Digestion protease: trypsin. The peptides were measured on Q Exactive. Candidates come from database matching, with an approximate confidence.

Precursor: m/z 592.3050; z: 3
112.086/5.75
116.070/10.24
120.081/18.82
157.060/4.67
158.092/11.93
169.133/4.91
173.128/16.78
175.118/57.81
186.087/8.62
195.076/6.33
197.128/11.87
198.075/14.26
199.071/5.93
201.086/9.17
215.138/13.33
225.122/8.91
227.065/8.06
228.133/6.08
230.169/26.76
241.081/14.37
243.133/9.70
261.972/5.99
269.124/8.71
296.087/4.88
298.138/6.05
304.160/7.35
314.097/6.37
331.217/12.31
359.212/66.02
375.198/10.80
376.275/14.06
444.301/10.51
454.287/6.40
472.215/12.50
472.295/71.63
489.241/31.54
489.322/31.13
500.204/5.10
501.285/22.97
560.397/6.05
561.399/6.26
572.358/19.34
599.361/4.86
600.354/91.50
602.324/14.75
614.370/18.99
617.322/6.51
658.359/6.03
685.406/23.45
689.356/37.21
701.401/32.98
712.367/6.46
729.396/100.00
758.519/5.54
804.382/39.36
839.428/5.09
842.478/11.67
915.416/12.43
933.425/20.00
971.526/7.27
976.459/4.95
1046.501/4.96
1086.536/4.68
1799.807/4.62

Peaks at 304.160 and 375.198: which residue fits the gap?
Between the peaks lies a gap of 71.038, matching alanine (A), for which the residue mass is 71.037.

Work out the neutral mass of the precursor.
1773.893 Da, obtained as 3 × (m/z − 1.00728).

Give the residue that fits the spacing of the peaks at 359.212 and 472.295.
The gap is 113.083, which matches leucine or isoleucine (L/I), residue mass 113.084.

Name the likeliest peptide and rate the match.
[TMT6plex]-ELQELQ[Deamidated]DSLNAER
Estimated probability: 99%
Other contenders: none

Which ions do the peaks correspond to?
* 112.086 = imm(R-NH3)
* 158.092 = y1-NH3
* 175.118 = y1
* 186.087 = int(NA)
* 201.086 = int(AE)
* 215.138 = int(EL-CO)
* 225.122 = int(EL-H2O)
* 228.133 = int(LN)
* 230.169 = intact tag
* 243.133 = int(EL)
* 304.160 = y2
* 331.217 = a1
* 359.212 = b1
* 375.198 = y3
* 444.301 = a2
* 454.287 = b2-H2O
* 472.215 = y4-NH3
* 472.295 = b2
* 489.241 = y4
* 572.358 = a3
* 600.354 = b3
* 602.324 = y5
* 689.356 = y6
* 701.401 = a4
* 712.367 = b4-NH3
* 729.396 = b4
* 804.382 = y7
* 842.478 = b5
* 915.416 = y8-H2O
* 933.425 = y8
* 971.526 = b6
* 1046.501 = y9

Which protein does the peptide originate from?
Nucleoprotein TPR (TPR, P12270), residues 1234 to 1246.

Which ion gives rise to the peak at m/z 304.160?
m/z 304.160 corresponds to y2, i.e. the last 2 residues (ER), charge 1+.

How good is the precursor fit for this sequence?
Taking 592.3055 as the calculated m/z, the error equals -0.9 ppm.

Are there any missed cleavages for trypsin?
Missed cleavages: none.